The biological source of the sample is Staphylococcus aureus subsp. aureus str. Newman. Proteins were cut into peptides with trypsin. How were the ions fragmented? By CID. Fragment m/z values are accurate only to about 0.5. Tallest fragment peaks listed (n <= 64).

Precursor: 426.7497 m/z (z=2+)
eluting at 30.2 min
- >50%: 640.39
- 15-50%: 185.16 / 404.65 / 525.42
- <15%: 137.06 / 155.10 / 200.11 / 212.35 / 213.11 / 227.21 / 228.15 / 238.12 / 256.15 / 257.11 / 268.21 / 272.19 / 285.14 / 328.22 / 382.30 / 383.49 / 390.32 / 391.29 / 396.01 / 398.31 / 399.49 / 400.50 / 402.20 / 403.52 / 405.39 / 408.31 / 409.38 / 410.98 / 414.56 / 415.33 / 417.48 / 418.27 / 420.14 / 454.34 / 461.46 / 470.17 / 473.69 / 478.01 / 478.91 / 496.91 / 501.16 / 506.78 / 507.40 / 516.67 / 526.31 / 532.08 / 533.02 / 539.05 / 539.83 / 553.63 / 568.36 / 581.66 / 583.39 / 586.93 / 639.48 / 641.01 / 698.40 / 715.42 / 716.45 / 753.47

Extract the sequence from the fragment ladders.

Since the precursor at m/z 426.7497 has charge 2+, its neutral mass is 851.485 Da.

y ladder as read from the C-terminus, with water plus a proton (19.018) as the base:
y 155.10: +136.08 = a gap (residues unknown)
y 454.34: +299.24 = a mass that would fit L/I + W
y 525.42: +71.08 = A
y 640.39: +114.97 = D
y 753.47: +113.08 = L/I
End of the y ladder to MH+: 99.02 = V

The b-ion series, read from the N-terminus, with a start of 1.007 (one proton):
b2 213.11: +212.10 = a mass that would fit D + P, or L/I + V
b3 328.22: +115.11 = D
b 698.40: +370.18 = a gap (residues unknown)
Subtracting water and the last b ion from MH+: 136.08 = a gap (residues unknown)

Partial sequence: VLDA<gap 299.24><gap 136.08>. Mass does not tell L from I, so L stands for either.

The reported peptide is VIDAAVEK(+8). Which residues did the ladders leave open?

AVE accounts for the 299.24 gap (calc. 299.148).
K(+8) accounts for the 136.08 gap (calc. 136.109).
Calculated mass 851.484 Da; observed 851.485 Da.

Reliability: 0.99
Interpreted peaks:
640.39: y6
525.42: y5
185.16: a2
417.48: precursor-H2O 2+
213.11: b2
753.47: y7
155.10: y1
137.06: y1-H2O
328.22: b3
698.40: b7
507.40: y5-H2O
454.34: y4
526.31: y5 M+1